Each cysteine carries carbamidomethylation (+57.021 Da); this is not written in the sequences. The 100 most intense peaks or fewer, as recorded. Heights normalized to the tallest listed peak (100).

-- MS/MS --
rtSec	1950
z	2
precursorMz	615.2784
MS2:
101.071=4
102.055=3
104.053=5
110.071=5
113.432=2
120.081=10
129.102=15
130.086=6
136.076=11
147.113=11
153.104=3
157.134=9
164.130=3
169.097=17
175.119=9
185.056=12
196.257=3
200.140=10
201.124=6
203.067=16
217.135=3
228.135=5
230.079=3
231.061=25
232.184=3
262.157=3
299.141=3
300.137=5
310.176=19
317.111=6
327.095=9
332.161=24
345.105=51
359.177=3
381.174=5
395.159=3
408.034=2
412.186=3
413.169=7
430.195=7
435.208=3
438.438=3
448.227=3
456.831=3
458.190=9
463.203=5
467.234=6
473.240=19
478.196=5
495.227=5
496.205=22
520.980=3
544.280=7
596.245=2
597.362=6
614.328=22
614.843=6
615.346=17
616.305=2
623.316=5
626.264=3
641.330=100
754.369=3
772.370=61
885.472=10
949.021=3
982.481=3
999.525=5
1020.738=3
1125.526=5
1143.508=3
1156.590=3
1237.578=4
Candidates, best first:
* DDNLMPAYYK [0.99]
Modifications: none
Formula: C55H80N12O18S
Calculated mass: 1228.5434 Da
Backbone bonds with an ion: 8 of 9
From protein: Steroid 21-hydroxylase (CYP21A2, P08686)
Location: 184-193
Peaks accounted for: 104.05 [Imm-M], 129.10 [y1-H2O], 130.09 [y1-NH3], 136.08 [Imm-Y], 147.11 [y1], 169.10 [int PA], 200.14 [int NL-CO], 203.07 [a2], 228.14 [int NL], 230.08 [int DN], 231.06 [b2], 300.14 [int MPA], 310.18 [y2], 317.11 [a3], 327.10 [b3-H2O], 332.16 [int PAY], 345.11 [b3], 359.18 [int NLM], 430.20 [a4], 458.19 [b4], 463.20 [int MPAY], 473.24 [y3], 495.23 [int PAYY], 544.28 [y4], 641.33 [y5], 772.37 [y6]

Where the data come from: Source species: Homo sapiens. Proteolysis: trypsin. Which fragmentation method? HCD.